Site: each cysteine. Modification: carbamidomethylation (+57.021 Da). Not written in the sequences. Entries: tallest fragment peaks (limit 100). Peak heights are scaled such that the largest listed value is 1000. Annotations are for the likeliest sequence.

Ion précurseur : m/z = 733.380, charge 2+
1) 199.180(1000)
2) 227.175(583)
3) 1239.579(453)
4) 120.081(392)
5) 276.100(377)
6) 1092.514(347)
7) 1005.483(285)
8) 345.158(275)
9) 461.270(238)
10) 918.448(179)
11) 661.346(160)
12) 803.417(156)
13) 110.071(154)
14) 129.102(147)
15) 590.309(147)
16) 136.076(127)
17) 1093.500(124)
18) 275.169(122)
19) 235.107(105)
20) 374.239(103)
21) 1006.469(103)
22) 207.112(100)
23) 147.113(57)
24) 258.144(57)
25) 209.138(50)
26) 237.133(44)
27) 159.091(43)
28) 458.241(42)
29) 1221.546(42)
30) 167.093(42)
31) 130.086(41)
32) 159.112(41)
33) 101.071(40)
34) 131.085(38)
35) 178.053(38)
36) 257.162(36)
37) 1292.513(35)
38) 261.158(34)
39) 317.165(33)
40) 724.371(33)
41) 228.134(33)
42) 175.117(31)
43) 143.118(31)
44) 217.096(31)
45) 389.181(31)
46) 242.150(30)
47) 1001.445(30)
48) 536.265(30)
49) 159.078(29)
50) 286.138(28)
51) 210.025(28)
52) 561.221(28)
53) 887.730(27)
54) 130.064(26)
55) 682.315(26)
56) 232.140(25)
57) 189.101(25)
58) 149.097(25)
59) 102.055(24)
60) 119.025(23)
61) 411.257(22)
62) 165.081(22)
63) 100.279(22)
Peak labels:
a2: 199.18
b2: 227.18
y12: 1239.58
imm. F: 120.08
b11: 1092.51
b10: 1005.48
b4: 461.27
y9: 918.45
y6: 661.35
y8: 803.42
y1-18: 129.10
y5: 590.31
y2: 275.17
int FS: 235.11
b3: 374.24
int FS-28: 207.11
y1: 147.11
y2-17: 258.14
y1-17: 130.09
imm. Q: 101.07
int IF: 261.16
precursor-18(2+): 724.37
int VQ: 228.13
int FS-18: 217.10
Likeliest peptide: LIFSSDAAAQ(+0.98)SVQK - 98%
PTMs: deamidation on Q10; Molecular formula: C64H104N16O23; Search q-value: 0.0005; Protein match: Talin-A (talA, P0CE95); Residues: 968-981; Measured neutral mass: 1464.745 Da; Stretches of unproven order: none

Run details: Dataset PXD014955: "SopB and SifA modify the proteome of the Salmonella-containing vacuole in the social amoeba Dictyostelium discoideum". The study's record names Dictyostelium discoideum and Salmonella enterica subsp. enterica serovar Typhimurium str. 14028S. Conditions of this sample: fraction: gel slice 2. Protease: trypsin. Spectra were recorded on Q Exactive using HCD fragmentation.